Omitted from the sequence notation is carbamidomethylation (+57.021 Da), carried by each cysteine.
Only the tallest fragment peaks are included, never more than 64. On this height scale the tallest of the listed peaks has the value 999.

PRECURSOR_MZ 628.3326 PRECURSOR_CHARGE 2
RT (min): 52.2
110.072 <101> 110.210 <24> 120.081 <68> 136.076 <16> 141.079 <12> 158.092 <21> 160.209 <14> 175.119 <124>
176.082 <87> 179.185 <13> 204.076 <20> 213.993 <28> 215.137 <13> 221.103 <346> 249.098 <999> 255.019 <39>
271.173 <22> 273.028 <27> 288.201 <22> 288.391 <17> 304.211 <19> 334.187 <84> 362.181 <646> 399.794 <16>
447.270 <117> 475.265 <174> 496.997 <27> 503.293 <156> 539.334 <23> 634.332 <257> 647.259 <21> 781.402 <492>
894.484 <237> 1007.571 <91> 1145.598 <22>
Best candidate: (pyro)-QHLLFMSQIR, near certain
Modifications: cyclisation to pyroglutamate on the N-terminus | Elemental formula: C57H90N16O14S | Error: -2.9 ppm | From protein: Kinesin light chain 2 (KLC2, Q9H0B6) | Position in protein: 135-144 | Neutral mass: 1254.651 Da | Stretches of unproven order: Q1-H2, S7-Q8
Ion assignments: 175.119: y(1) +R, 288.201: y(2) +I, 503.293: y(4) +SQ, 634.332: y(5) +M, 781.402: y(6) +F, 894.484: y(7) +L, 1007.571: y(8) +L, 249.098: b(2) +(pyro)-QH, 362.181: b(3) +L, 475.265: b(4) +L, 158.092: y(1)-NH3, 271.173: y(2)-NH3, 221.103: a(2), 334.187: a(3), 447.270: a(4), 110.072: immonium H, 120.081: immonium F

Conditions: The origin of the sample is Homo sapiens. Proteolysis: trypsin. Peptide fragmentation: HCD.